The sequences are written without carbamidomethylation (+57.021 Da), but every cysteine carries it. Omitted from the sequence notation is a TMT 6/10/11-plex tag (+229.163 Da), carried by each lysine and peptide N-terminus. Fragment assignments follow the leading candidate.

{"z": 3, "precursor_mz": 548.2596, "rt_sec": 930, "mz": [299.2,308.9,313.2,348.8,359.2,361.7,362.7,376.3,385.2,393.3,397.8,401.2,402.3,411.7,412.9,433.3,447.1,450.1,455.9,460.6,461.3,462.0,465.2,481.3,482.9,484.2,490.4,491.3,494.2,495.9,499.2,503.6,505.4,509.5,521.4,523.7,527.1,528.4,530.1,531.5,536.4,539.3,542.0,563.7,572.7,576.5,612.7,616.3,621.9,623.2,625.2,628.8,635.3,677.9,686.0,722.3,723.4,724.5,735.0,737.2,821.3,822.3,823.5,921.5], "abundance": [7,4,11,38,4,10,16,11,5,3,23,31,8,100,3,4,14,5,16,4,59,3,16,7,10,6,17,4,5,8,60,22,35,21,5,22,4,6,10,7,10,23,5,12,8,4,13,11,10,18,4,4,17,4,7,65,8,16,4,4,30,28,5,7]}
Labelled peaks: 401.2 -> y3, 635.3 -> y5, 722.3 -> y6, 361.7 -> y6(2+), 821.3 -> y7, 509.5 -> y9(2+), 921.5 -> b7, 621.9 -> b10(2+), 735.0 -> b12(2+), 530.1 -> y4-H2O, 528.4 -> b4-H3PO4, 724.5 -> b6-H3PO4, 362.7 -> b6-H3PO4(2+), 455.9 -> b8-H3PO4(2+), 499.2 -> b9-H3PO4(2+), 572.7 -> b10-H3PO4(2+), 612.7 -> b10-H2O(2+), 686.0 -> b12-H3PO4(2+), 539.3 -> b3 or b9-H2O(2+), 402.3 -> y3 iso1
Best candidate: S(+79.97)AASPVVSSM(+15.99)PER
Estimated confidence: tentative, 60%
Not ruled out: SAAS(+79.97)PVVSSM(+15.99)PER [tentative, 40%]
From protein: Protein SON (SON, P18583)
Residues: 1766-1778
Precursor neutral mass: 1641.757 Da

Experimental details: Organism of origin: Homo sapiens. The sample: strain: HEK293T; material: cells; extract: phosphopeptide enrichment (Fe-NTA); fraction: 3. Protein digestion was performed with trypsin. Precursors were fragmented using CID; instrument: Orbitrap Fusion Lumos. Low-resolution MS/MS; allow 0.5 m/z on fragment masses.